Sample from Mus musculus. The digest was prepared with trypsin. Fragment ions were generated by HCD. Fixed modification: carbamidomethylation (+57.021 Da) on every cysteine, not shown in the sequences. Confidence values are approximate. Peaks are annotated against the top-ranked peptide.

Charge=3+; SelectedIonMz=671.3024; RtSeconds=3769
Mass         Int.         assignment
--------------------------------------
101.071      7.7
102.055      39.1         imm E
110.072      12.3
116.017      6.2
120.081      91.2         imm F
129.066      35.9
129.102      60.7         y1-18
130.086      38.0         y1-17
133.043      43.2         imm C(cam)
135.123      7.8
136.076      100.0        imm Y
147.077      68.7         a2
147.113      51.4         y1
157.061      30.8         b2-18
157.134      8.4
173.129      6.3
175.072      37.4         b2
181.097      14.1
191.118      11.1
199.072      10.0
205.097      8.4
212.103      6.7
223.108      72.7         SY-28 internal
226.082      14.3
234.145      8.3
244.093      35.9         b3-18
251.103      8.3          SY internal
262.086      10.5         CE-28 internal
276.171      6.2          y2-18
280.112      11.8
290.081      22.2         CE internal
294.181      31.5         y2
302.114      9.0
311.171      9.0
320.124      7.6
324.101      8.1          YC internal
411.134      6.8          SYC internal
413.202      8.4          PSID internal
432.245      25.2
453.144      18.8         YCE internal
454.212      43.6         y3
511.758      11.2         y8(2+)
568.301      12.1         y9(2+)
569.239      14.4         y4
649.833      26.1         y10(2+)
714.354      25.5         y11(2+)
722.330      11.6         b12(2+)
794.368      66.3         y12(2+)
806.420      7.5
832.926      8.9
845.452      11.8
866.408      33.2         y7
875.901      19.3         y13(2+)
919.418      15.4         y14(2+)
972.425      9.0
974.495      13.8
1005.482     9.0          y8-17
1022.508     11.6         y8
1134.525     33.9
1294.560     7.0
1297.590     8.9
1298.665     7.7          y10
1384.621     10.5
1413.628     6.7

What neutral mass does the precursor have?
By the relation M = (m/z − 1.00728) × 3, M is 2010.885 Da.

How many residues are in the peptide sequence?
16 residues long.

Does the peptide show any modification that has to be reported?
None to report.

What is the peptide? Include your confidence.
SSSYCEYLRPSIDCFK
Match confidence: 99%
Alternatives: none close

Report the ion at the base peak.
m/z 136.076 represents imm Y, namely the immonium ion of tyrosine.

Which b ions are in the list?
b2 and b12.

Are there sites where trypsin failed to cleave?
No.